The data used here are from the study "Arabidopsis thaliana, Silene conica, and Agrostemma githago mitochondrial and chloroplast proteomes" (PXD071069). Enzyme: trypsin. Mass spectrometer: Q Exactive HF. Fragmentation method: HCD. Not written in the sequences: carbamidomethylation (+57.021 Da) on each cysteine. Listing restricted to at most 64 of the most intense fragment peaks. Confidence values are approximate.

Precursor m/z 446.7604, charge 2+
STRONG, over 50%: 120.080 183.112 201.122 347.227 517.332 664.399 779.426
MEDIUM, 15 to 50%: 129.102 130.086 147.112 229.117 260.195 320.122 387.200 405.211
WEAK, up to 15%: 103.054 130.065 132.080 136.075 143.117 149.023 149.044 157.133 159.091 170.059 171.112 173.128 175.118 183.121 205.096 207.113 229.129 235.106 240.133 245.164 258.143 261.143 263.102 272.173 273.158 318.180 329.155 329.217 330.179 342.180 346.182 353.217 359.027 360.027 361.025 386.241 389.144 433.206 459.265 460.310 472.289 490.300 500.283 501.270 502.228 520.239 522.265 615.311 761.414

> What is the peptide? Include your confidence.
LDFGISLK
Certainty: 99%
Other contenders: none close

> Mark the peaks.
664.40 -> y6, 120.08 -> F immonium, 779.43 -> y7, 201.12 -> a2, 347.23 -> y3, 517.33 -> y5, 229.12 -> b2, 147.11 -> y1, 129.10 -> y1-H2O, 260.20 -> y2, 320.12 -> internal DFG, 130.09 -> y1-NH3, 405.21 -> a4, 258.14 -> internal GIS, 761.41 -> y7-H2O, 240.13 -> internal GIS-H2O, 460.31 -> y4, 235.11 -> internal DF-CO, 433.21 -> b4, 143.12 -> internal GI-CO, 205.10 -> internal FG, 263.10 -> internal DF, 171.11 -> internal GI, 318.18 -> internal FGI, 329.22 -> y3-H2O, 615.31 -> b6-H2O

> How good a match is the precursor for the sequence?
m/z (calc) = 446.7606; error = -0.4 ppm.

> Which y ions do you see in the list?
y1, y2, y3, y4, y5, y6 and y7.

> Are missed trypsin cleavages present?
No, none.

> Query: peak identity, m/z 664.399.
At m/z 664.399: y6, corresponding to the last 6 residues (FGISLK), charge 1+.